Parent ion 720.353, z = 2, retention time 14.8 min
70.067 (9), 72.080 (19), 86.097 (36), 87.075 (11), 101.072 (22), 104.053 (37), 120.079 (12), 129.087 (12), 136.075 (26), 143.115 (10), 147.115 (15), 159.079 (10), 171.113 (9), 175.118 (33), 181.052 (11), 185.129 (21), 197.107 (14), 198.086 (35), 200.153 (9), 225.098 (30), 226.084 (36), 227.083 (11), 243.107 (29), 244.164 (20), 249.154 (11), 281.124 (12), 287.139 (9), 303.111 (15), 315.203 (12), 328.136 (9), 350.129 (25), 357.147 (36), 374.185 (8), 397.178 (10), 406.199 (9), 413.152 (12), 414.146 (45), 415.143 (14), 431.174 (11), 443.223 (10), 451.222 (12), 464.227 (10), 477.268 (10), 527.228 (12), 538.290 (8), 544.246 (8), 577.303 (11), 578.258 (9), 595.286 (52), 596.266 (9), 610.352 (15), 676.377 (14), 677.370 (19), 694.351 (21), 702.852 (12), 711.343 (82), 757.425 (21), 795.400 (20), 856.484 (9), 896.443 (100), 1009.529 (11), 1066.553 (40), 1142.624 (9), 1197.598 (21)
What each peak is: 175.12 y1 +R, 451.22 y3 +FE, 595.29 y5 +GS, 694.35 y6 +V, 795.40 y7 +T, 896.44 y8 +T, 1009.53 y9 +I, 1066.55 y10 +G, 1197.60 y11 +M, 243.11 b2 +QN, 431.17 b4 +MG, 544.25 b5 +I, 287.14 y2-NH3, 578.26 y5-NH3, 225.10 b2-H2O, 226.08 b2-NH3, 413.15 b4-H2O, 414.15 b4-NH3, 527.23 b5-NH3, 101.07 a1, 711.34 p-H2O++, 143.12 internal GI-CO, 171.11 internal GI, 303.11 internal NMG, 72.08 imm. V, 86.10 imm. L/I, 104.05 imm. M, 120.08 imm. F, 227.08 b2-NH3 isotope, 415.14 b4-NH3 isotope
Candidates:
1) QNMGITTVGSFER (almost certain)
Elemental formula: C60H98N18O21S; Monoisotopic mass: 1438.6875 Da; Matched intensity: 62%; Bonds covered: 9 of 12; Protein: Probable serine/threonine-protein kinase kinX (LOC100577919, A0A7M7L9E8); Taxon: Apis mellifera; Measured neutral mass: 1438.691 Da; Stretches of unproven order: Q1-N2, G9-S10, F11-E12

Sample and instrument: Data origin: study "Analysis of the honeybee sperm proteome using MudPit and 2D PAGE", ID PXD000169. Origin (species): Apis mellifera. The proteins had been digested by trypsin.